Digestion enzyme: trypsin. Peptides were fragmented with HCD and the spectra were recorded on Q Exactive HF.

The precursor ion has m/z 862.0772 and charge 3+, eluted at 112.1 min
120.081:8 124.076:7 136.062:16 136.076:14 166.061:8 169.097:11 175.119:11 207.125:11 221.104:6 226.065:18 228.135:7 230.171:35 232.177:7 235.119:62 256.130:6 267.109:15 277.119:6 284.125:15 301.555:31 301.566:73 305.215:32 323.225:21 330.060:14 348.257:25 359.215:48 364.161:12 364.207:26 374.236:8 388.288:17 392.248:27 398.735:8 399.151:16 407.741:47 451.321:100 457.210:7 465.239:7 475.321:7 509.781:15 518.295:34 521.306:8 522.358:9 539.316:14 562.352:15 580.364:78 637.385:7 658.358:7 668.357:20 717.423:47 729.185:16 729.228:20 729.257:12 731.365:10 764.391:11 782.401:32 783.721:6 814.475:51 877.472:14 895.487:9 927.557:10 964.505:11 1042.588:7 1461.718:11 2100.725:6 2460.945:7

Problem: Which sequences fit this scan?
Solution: [+304.2071]-SFENIS[+79.9663]VDS[+79.9663]VDLPHEK[+304.2071] (confidence 0.99)

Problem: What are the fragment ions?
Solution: y1 (451.32) | y2 (580.36) | PH internal (235.12) | y4 (814.48) | y3++ (359.22) | y3 (717.42) | y4++ (407.74) | cleaved tag (305.22) | b4 (782.40) | b1 (392.25) | b3 (668.36) | y2-H2O (562.35) | HE internal (267.11) | b2 (539.32) | b5-H2O (877.47) | PHE internal (364.16) | b6-H3PO4 (964.51) | PH-CO internal (207.13) | b4-H2O (764.39) | y5 (927.56) | b5 (895.49) | b2-H2O (521.31) | y4-H2O++ (398.74) | Imm-F (120.08) | y6 (1042.59) | NI internal (228.14) | FE internal (277.12)

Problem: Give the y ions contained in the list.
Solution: y1, y2, y3, y4, y5 and y6.

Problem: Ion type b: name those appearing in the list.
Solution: b1, b2, b3, b4 and b5.

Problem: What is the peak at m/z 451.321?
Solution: Peak at m/z 451.321, assigned y1: the last residue (K), charge 1+.